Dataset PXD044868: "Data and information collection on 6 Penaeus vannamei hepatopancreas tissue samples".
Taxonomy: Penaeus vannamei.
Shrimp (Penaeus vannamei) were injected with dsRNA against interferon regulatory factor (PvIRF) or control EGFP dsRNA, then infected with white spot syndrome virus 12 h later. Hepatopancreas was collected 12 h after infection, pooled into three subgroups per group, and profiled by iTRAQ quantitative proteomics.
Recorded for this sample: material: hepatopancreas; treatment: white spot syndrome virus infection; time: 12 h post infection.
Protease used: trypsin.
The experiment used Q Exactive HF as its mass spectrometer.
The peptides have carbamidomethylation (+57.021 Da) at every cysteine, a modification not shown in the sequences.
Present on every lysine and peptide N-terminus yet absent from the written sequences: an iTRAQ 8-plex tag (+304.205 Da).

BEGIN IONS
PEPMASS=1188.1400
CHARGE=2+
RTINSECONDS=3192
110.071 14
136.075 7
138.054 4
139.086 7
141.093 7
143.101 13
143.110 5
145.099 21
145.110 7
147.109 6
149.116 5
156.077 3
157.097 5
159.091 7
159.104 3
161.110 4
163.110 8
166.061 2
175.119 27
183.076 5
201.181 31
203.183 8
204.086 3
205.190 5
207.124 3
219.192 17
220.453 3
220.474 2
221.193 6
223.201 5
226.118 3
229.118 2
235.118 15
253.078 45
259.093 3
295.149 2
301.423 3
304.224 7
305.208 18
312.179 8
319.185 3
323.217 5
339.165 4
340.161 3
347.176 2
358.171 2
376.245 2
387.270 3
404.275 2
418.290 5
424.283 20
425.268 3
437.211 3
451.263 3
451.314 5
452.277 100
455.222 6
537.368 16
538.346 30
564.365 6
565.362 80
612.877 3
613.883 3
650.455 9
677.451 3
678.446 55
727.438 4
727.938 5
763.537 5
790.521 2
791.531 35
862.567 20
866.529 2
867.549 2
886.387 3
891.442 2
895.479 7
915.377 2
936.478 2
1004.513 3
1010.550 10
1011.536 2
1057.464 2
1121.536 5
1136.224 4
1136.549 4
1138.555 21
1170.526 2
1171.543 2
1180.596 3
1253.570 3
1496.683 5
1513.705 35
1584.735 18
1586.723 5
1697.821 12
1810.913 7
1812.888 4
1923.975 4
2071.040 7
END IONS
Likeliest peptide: FIILAPYDNEQNDLLHR (confidence 99%)
Molecular formula: C101[13C]7H167N28[15N]O31; Error: +2.8 ppm; Protein's organism: Penaeus vannamei; Specificity: one end was not made by the enzyme; Residues whose order the peaks leave open: P6-Y7, N9-E10, Q11-D13
Peak labels:
m/z 110.071: Imm-H
m/z 136.075: Imm-Y
m/z 175.119: y1
m/z 229.118: int DL
m/z 295.149: y2-NH3
m/z 312.179: y2
m/z 424.283: a1
m/z 425.268: y3
m/z 452.277: b1
m/z 537.368: a2
m/z 538.346: y4
m/z 565.362: b2
m/z 650.455: a3
m/z 678.446: b3
m/z 763.537: a4
m/z 791.531: b4
m/z 862.567: b5
m/z 895.479: y7
m/z 1121.536: y9-NH3
m/z 1138.555: y9
m/z 1253.570: y10
m/z 1496.683: y12-NH3
m/z 1513.705: y12
m/z 1584.735: y13
m/z 1697.821: y14
m/z 1810.913: y15
m/z 1923.975: y16